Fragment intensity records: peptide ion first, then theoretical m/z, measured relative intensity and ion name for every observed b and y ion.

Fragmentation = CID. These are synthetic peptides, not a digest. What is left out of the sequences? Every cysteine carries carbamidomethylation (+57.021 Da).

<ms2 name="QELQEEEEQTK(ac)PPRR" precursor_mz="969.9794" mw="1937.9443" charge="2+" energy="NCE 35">
<masses>331.220 371.193 462.772 499.251 525.326 527.294 591.815 628.294 656.336 695.431 720.857 756.347 757.336 784.887 796.479 841.429 882.924 886.379 905.950 924.537 1015.421 1053.580 1143.480 1182.623 1244.528 1311.665 1414.633 1764.840</masses>
<heights>1 3 6 4 18 12 16 2 19 7 5 1 1 3 4 100 4 3 14 21 3 10 1 8 1 6 5 6</heights>
<annotation>"y2" "b3" "y7(2+)" "b4" "y4" "y8(2+)" "y9(2+)" "b5" "y10(2+)" "y5" "y11(2+)" "b12(2+)" "b6" "y12(2+)" "y6" "y13(2+)" "b14(2+)" "b7" "y14(2+)" "y7" "b8" "y8" "b9" "y9" "b10" "y10" "b11" "b14"</annotation>
</ms2>

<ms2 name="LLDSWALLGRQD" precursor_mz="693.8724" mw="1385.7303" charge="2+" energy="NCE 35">
<masses>227.175 262.103 342.202 418.204 429.234 475.226 563.324 580.788 588.310 615.314 627.354 637.330 686.351 701.394 772.431 799.435 912.519 958.510 969.540 1045.542 1125.641 1160.569</masses>
<heights>3 7 8 20 4 100 9 1 42 10 44 3 5 28 37 30 44 8 11 7 40 15</heights>
<annotation>"b2" "y2" "b3" "y3" "b4" "y4" "b10(2+)" "y10(2+)" "y5" "b5" "b11(2+)" "y11(2+)" "b6" "y6" "y7" "b7" "b8" "y8" "b9" "y9" "b10" "y10"</annotation>
</ms2>

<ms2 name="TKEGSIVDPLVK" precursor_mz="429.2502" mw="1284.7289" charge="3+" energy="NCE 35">
<masses>147.113 228.663 230.150 246.181 252.127 286.176 308.669 335.710 358.203 359.265 392.252 416.214 456.318 503.246 520.785 528.800 570.319 571.345 592.848 616.330 670.413 715.398 783.497 830.425</masses>
<heights>4 9 14 2 3 37 33 84 36 5 17 45 44 16 2 5 10 100 3 57 84 5 2 1</heights>
<annotation>"y1" "y4(2+)" "b2" "y2" "b5(2+)" "y5(2+)" "b6(2+)" "y6(2+)" "b7(2+)" "y3" "y7(2+)" "b4" "y4" "b5" "b10(2+)" "y10(2+)" "b11(2+)" "y5" "y11(2+)" "b6" "y6" "b7" "y7" "b8"</annotation>
</ms2>

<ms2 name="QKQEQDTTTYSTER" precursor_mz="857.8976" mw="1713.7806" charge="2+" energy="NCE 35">
<masses>257.161 304.162 385.219 405.209 479.727 480.225 492.241 514.262 612.281 642.321 655.305 729.821 756.352 757.348 793.868 958.448 959.443 1060.491 1073.475 1201.533 1223.554 1310.586 1330.576 1411.634 1458.634 1540.676</masses>
<heights>2 3 8 8 8 3 45 4 1 4 36 8 39 25 12 100 34 5 61 47 9 2 39 2 48 4</heights>
<annotation>"b2" "y2" "b3" "y3" "y8(2+)" "b8(2+)" "y4" "b4" "b10(2+)" "b5" "y5" "y12(2+)" "y6" "b6" "y13(2+)" "y8" "b8" "b9" "y9" "y10" "b10" "b11" "y11" "b12" "y12" "b13"</annotation>
</ms2>

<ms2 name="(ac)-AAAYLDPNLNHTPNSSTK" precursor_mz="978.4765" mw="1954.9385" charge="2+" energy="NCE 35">
<masses>335.193 419.193 422.225 532.277 536.267 549.781 606.802 633.320 647.304 655.328 712.842 734.368 744.356 769.384 850.916 854.900 858.399 871.427 886.434 905.424 921.953 985.470 1098.554 1212.597 1222.585 1309.650 1323.633 1424.676 1534.729 1537.760 1621.760 1700.824 1708.792 1809.840</masses>
<heights>3 33 6 11 3 2 3 65 24 92 15 29 2 13 19 4 3 20 12 3 4 12 8 5 13 100 28 31 2 11 1 3 1 1</heights>
<annotation>"y3" "b4" "y4" "b5" "y5" "y10(2+)" "y11(2+)" "y6" "b6" "y12(2+)" "y13(2+)" "y7" "b7" "y14(2+)" "y15(2+)" "b16(2+)" "b8" "y8" "y16(2+)" "b17(2+)" "y17(2+)" "y9" "y10" "y11" "b11" "y12" "b12" "y13" "b14" "y14" "b15" "y15" "b16" "b17"</annotation>
</ms2>

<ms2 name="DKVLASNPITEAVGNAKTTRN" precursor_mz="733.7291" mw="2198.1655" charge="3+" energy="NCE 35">
<masses>244.129 307.679 343.198 390.210 431.230 456.282 491.257 516.283 527.319 580.805 614.351 619.352 620.333 631.328 669.867 687.870 690.389 698.378 736.397 755.399 793.418 804.432 836.934 854.965 861.454 872.453 905.489 928.995 938.531 960.522 978.529 1031.559 1160.602 1239.658 1261.650</masses>
<heights>4 2 8 2 2 7 6 2 7 1 3 8 6 4 2 3 10 4 1 1 12 3 40 2 11 59 1 100 2 5 60 3 1 1 2</heights>
<annotation>"b2" "b6(2+)" "b3" "y3" "y8(2+)" "b4" "y4" "y10(2+)" "b5" "y11(2+)" "b6" "y5" "b12(2+)" "y12(2+)" "b13(2+)" "y13(2+)" "y6" "b14(2+)" "y14(2+)" "b15(2+)" "y15(2+)" "y7" "y16(2+)" "b17(2+)" "y8" "y17(2+)" "b18(2+)" "y18(2+)" "b9" "y9" "y19(2+)" "y10" "y11" "b12" "y12"</annotation>
</ms2>

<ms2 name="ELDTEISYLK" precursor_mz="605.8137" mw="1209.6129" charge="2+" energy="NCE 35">
<masses>243.134 260.197 423.260 427.237 459.209 484.750 510.292 588.251 623.376 701.335 752.419 788.367 853.467 951.431 968.494 1064.515</masses>
<heights>4 9 31 2 2 8 100 85 71 4 44 2 17 1 27 3</heights>
<annotation>"b2" "y2" "y3" "y7(2+)" "b4" "y8(2+)" "y4" "b5" "y5" "b6" "y6" "b7" "y7" "b8" "y8" "b9"</annotation>
</ms2>

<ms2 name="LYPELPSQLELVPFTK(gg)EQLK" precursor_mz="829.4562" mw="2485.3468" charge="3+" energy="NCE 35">
<masses>504.280 552.806 616.334 936.017 1007.552 1104.605 1105.607</masses>
<heights>5 24 5 19 5 19 100</heights>
<annotation>"y7(2+)" "y8(2+)" "b5" "y15(2+)" "y7" "y8" "y18(2+)"</annotation>
</ms2>